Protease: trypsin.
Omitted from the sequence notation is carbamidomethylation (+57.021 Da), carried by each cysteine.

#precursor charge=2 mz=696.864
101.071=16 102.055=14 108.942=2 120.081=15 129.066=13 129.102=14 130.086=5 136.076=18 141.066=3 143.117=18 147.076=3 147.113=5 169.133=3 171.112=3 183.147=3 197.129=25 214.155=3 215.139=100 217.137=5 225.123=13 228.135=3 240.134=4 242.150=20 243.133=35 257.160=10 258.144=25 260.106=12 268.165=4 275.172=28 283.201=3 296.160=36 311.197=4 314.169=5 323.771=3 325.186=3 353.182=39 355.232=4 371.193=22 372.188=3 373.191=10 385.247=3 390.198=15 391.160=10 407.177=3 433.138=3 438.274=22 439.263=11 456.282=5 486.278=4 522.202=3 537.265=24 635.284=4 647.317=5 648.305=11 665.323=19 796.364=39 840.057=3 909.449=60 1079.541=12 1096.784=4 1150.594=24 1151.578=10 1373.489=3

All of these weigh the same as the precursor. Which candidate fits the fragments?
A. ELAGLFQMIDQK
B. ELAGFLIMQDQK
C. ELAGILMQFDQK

C
In terms of matched b and y ions, the counts are 9 for A, 8 for B and 12 for C.

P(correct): 99%
Fragment ions: Imm-Q (101.071), a1 (102.055), Imm-F (120.081), int AG (129.066), y1-H2O (129.102), y1-NH3 (130.086), int GI-CO (143.117), y1 (147.113), int GI (171.112), a2 (215.139), b2-H2O (225.123), int LAG (242.150), b2 (243.133), y2-H2O (257.160), y2-NH3 (258.144), int MQ (260.106), y2 (275.172), b3-H2O (296.160), b3 (314.169), b4-H2O (353.182), int LAGI (355.232), b4 (371.193), y3-H2O (372.188), int LMQ (373.191), y3 (390.198), int QFD (391.160), int MQF (407.177), int ILMQ (486.278), int MQFD (522.202), y4 (537.265), y5-H2O (647.317), y5-NH3 (648.305), y5 (665.323), y6 (796.364), y7 (909.449), y9 (1079.541), y10 (1150.594)